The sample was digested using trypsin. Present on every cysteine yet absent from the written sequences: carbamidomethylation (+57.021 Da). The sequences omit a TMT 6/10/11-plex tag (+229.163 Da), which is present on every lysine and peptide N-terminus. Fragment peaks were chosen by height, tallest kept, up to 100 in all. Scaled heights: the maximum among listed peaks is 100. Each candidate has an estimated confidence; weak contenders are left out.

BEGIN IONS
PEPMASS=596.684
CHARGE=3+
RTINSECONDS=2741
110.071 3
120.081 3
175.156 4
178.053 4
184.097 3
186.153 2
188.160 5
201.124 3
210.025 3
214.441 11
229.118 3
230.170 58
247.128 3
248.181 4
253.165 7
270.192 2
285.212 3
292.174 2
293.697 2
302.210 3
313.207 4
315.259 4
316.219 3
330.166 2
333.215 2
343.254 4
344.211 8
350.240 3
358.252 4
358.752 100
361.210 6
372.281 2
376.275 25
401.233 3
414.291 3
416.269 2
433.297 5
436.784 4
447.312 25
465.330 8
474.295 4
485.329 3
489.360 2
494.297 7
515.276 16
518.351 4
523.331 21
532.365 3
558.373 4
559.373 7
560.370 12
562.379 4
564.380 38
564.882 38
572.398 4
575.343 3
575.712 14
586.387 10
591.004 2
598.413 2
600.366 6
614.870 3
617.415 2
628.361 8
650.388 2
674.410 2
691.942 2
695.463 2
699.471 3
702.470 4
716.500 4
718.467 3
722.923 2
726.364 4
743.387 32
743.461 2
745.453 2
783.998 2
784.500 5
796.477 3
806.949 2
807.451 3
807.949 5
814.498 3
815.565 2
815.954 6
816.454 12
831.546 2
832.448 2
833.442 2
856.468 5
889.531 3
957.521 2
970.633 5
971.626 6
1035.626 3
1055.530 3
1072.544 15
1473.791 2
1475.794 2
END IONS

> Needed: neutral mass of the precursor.
1787.030 Da, i.e. (m/z − 1.00728) × 3.

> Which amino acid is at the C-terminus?
K, lysine.

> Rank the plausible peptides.
1. NGNIDLTDLRAK, 99%

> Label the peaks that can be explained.
y(4)(2+) 358.75
whole tag 230.17
b(5) 743.39
y(2) 447.31
y(1) 376.28
y(7)(2+) 523.33
b(3) 515.28
b(8) 1072.54
y(3)-NH3 586.39
b(4) 628.36
b(1) 344.21
a(4) 600.37
b(6) 856.47
y(4) 716.50
b(5)-NH3 726.36
int. ID-CO 201.12
int. ID 229.12
b(2) 401.23
y(4)-NH3 699.47
y(3)(2+) 302.21
a(1) 316.22
y(5)-NH3 814.50
y(4)-NH3(2+) 350.24
y(3)-NH3(2+) 293.70
int. LR 270.19
y(11)(2+) 722.92
y(5)(2+) 416.27
b(7) 957.52
p-NH3(3+) 591.00
int. DLT 330.17